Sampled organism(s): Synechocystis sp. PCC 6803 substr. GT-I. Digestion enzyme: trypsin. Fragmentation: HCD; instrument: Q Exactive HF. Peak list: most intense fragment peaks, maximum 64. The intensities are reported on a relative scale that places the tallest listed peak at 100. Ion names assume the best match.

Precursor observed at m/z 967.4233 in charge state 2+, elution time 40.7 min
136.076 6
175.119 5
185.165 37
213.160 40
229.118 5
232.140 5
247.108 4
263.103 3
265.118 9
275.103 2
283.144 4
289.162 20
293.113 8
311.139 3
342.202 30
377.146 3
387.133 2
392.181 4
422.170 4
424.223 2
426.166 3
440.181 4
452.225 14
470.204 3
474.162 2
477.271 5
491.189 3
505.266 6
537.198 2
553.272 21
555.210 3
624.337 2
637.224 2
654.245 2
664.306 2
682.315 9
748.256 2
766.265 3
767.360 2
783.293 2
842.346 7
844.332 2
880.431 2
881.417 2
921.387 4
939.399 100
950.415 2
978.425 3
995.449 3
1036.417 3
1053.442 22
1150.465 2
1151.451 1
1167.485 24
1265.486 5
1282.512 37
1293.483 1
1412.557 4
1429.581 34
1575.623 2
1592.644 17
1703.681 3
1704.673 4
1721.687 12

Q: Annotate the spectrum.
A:
175.119 → y1 +R
232.140 → y2 +G
289.162 → y3 +G
452.225 → y4 +Y
553.272 → y5 +T
682.315 → y6 +E
842.346 → y7 +C(cam)
939.399 → y8 +P
470.204 → y8++
1053.442 → y9 +N
1167.485 → y10 +N
1282.512 → y11 +D
1429.581 → y12 +F
1592.644 → y13 +Y
1721.687 → y14 +E
213.160 → b2 +LV
342.202 → b3 +E
505.266 → b4 +Y
767.360 → b6 +FD
995.449 → b8 +NN
664.306 → y6-H2O
921.387 → y8-H2O
1036.417 → y9-NH3
1150.465 → y10-NH3
1265.486 → y11-NH3
1412.557 → y12-NH3
1575.623 → y13-NH3
1703.681 → y14-H2O
1704.673 → y14-NH3
978.425 → b8-NH3
185.165 → a2
477.271 → a4
229.118 → int. VE
247.108 → int. TY-H2O
263.103 → int. FD
265.118 → int. TY
275.103 → int. EY-H2O
283.144 → int. YF-CO
293.113 → int. EY
311.139 → int. YF
377.146 → int. FDN
387.133 → int. PC(cam)E
392.181 → int. VEY
422.170 → int. EYF-H2O
426.166 → int. YFD
440.181 → int. EYF
491.189 → int. FDNN
555.210 → int. EYFD
136.076 → Y immonium

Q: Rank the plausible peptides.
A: LVEYFDNNPC(cam)ETYGGR (99%)